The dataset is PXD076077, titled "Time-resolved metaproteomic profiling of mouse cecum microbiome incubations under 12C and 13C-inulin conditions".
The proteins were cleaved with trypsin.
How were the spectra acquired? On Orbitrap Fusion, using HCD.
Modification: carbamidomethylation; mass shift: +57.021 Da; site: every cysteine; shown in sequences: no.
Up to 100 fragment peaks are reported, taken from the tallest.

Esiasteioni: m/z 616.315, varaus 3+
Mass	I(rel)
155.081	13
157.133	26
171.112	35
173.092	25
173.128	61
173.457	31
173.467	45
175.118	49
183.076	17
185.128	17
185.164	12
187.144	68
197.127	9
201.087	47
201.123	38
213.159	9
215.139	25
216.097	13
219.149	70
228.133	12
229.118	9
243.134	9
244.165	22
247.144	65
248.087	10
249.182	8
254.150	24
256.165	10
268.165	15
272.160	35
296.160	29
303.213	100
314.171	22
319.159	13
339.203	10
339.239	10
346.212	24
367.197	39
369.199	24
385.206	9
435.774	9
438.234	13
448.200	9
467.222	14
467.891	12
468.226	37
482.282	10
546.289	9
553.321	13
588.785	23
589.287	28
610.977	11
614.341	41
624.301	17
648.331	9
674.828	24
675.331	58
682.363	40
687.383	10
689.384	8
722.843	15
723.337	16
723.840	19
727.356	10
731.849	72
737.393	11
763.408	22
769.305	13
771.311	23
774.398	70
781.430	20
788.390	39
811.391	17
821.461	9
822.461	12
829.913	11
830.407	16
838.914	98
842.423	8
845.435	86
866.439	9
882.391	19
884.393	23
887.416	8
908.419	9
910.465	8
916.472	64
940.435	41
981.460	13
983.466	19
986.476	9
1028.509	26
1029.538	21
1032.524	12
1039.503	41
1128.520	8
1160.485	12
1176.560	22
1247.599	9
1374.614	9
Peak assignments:
175.12: y1
648.33: y5
811.39: y6
940.44: y7
1039.50: y8
1176.56: y9
588.79: y9++
1247.60: y10
624.30: y10++
674.83: y11++
731.85: y12++
788.39: y13++
838.91: y14++
171.11: b2
272.16: b3
722.84: y12-H2O++
723.34: y12-NH3++
829.91: y14-H2O++
830.41: y14-NH3++
254.15: b3-H2O
244.17: a3
589.29: y9++ M+1
723.84: y12-NH3++ M+1
Best candidate: GITINTAHVEYETKN[Deamidated]R, 95%
PTMs: deamidation on N15
Chemical formula: C79H127N23O28
Calculated mass: 1845.9221 Da
Matched intensity: 28%
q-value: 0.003
Precursor neutral mass: 1845.923 Da
Order not fixed by the main ion series: G1-I2, E12-N15